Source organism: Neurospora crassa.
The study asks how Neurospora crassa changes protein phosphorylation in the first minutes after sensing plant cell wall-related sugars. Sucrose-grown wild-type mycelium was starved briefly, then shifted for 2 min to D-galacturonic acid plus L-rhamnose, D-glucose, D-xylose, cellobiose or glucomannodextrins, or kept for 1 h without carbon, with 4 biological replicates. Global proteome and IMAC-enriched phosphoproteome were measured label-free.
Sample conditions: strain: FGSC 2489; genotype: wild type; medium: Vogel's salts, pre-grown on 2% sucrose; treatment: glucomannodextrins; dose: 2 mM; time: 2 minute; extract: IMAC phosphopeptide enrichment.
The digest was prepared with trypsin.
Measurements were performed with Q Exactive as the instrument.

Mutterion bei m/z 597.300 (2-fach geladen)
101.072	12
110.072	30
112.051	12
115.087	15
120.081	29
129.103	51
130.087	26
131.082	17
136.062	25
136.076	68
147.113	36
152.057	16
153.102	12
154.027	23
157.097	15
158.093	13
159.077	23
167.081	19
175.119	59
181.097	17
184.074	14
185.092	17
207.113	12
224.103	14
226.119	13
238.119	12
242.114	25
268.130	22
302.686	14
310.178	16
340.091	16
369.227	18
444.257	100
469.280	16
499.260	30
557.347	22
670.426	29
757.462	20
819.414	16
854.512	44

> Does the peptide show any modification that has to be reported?
Modified: yes (phosphorylation on T3).

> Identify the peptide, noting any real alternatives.
SAT[Phospho]PSLIPATR
Estimated confidence: near certain
Lower-ranked matches: none

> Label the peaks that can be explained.
444.26: y_4; 175.12: y_1; 854.51: y_8; 670.43: y_6; 242.11: b_3-H3PO4; 159.08: b_2; 557.35: y_5; 757.46: y_7; 131.08: a_2; 469.28: y_9-H3PO4^2; 340.09: b_3; 158.09: y_1-NH3

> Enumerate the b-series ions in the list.
b2 and b3.

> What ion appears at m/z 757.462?
Peak at m/z 757.462, assigned y_7: the last 7 residues (SLIPATR), charge 1+.

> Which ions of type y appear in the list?
y1, y4, y5, y6, y7 and y8.